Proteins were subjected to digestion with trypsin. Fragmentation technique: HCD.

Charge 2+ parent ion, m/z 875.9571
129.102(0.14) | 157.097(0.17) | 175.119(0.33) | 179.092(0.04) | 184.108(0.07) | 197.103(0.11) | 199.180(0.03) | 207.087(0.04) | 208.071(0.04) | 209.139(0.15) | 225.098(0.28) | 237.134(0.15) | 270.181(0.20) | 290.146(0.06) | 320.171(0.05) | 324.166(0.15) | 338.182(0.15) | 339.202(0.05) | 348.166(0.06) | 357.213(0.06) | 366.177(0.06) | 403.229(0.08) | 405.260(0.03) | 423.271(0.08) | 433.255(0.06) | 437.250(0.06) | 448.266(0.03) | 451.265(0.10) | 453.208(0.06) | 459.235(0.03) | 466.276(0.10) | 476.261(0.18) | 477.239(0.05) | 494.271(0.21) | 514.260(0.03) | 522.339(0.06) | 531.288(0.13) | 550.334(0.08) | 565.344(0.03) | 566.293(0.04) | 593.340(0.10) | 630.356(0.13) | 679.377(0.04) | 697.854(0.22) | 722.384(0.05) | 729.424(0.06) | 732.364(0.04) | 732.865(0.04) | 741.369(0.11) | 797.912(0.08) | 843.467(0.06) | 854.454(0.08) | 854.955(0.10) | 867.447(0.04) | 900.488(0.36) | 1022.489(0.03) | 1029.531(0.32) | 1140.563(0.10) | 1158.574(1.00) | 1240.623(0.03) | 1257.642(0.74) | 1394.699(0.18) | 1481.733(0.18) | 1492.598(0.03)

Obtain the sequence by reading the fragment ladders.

The precursor is at m/z 875.9571, its charge is 2+, and its neutral mass is 1749.900 Da.

The y series is read from the C-terminus and starts from water plus a proton (19.018):
y1 175.119: +156.101 = R
y2 290.146: +115.027 = D
y3 403.229: +113.083 = L/I
y4 531.288: +128.059 = Q
y5 630.356: +99.068 = V
y6 729.424: +99.068 = V
y7 843.467: +114.043 = N
y8 900.488: +57.021 = G
y9 1029.531: +129.043 = E
y10 1158.574: +129.043 = E
y11 1257.642: +99.068 = V
y12 1394.699: +137.057 = H
y13 1481.733: +87.034 = S
Gap between the last y ion and the whole peptide (MH+): 269.17 = possibly L/I + R

b series, N-terminal residue first, counted from a proton (1.007):
b(n) 157.097: +156.090 = possibly R, or G + V
b(n) 270.181: +113.084 = L/I
b(n) 357.213: +87.032 = S
b(n) 494.271: +137.058 = H
b(n) 593.340: +99.069 = V
b(n) 722.384: +129.044 = E
b(n) 1022.489: +300.105 = possibly H + Y, or N + W

Together the steps give <156.090>LSHVEEGNVVQLDR, with each open stretch written as its mass. Each L may be isoleucine.

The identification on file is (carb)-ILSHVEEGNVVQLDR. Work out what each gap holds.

(carb)-I weighs 156.090, for the gap of 156.090.
Its calculated mass is 1749.901 Da, and the precursor gives 1749.900.

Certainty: 99%
Matched peaks: {"129.10": "a1", "157.10": "b1", "175.12": "y1", "197.10": "int SH-CO", "207.09": "int SH-H2O", "209.14": "int HV-CO", "225.10": "int SH", "237.13": "int HV", "270.18": "b2", "290.15": "y2", "320.17": "int LSH-H2O", "324.17": "int SHV", "338.18": "int LSH", "339.20": "b3-H2O", "348.17": "int HVE-H2O", "357.21": "b3", "366.18": "int HVE", "403.23": "y3", "437.25": "int LSHV", "453.21": "int SHVE", "466.28": "a4", "476.26": "b4-H2O", "494.27": "b4", "514.26": "y4-NH3", "531.29": "y4", "565.34": "a5", "593.34": "b5", "630.36": "y5", "697.85": "y12^2", "722.38": "b6", "729.42": "y6", "732.36": "y13-H2O^2", "732.87": "y13-H2O^2 isotope", "741.37": "y13^2", "797.91": "y14^2", "843.47": "y7", "867.45": "prec-NH3^2", "900.49": "y8", "1022.49": "b9", "1029.53": "y9", "1140.56": "y10-H2O", "1158.57": "y10", "1240.62": "y11-NH3", "1257.64": "y11", "1394.70": "y12", "1481.73": "y13"}